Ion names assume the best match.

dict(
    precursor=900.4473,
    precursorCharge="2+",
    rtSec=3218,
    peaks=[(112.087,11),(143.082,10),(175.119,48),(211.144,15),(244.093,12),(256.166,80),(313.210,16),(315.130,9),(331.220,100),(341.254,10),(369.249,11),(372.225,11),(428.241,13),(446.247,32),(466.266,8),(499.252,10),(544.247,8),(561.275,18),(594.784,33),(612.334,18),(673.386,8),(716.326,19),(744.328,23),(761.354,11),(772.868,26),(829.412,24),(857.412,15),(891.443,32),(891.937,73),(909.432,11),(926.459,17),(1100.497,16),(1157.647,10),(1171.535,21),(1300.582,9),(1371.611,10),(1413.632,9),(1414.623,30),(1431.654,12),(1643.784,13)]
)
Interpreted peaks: y1 +R 175.119, y2 +R 331.220, y3 +D 446.247, y4 +D 561.275, y6 +AE 761.354, y10^2 594.784, y12 +NE 1431.654, y12^2 716.326, y13^2 +I 772.868, y14^2 +L 829.412, b2 +AA 143.082, b3 +L 256.166, b4 +I 369.249, b6 +NE 612.334, b9 +ANE 926.459, y2-H2O 313.210, y3-H2O 428.241, y4-NH3 544.247, y6-NH3 744.328, y7-NH3 857.412, y9-NH3 1100.497, y10-NH3 1171.535, y11-NH3 1300.582, y12-H2O 1413.632, y12-NH3 1414.623, b5-NH3 466.266, b9-NH3 909.432, a4 341.254, precursor-H2O^2 891.443, precursor-NH3^2 891.937, int(NE) 244.093, int(NEA) 315.130, Imm-R-NH3 112.087
Best match: AALINEANEIAEDDRR 99%
Modified residues: none
Chemical formula: C73H122N24O29
Matched intensity: 91%
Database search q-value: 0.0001
Protein: Methylthioribose-1-phosphate isomerase (mtnA, A0A857DII7)
Position in protein: 117-132
Organism: Dehalobacter restrictus
Measured neutral mass: 1798.880 Da
Residues the ladder does not order: N5-E6, A7-E9, A11-E12

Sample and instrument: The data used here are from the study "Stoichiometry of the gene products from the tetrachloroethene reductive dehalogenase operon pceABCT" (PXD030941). The origin of the sample is Dehalobacter restrictus. The proteins were cleaved with trypsin. Which instrument and fragmentation? Orbitrap Exploris 480 and HCD.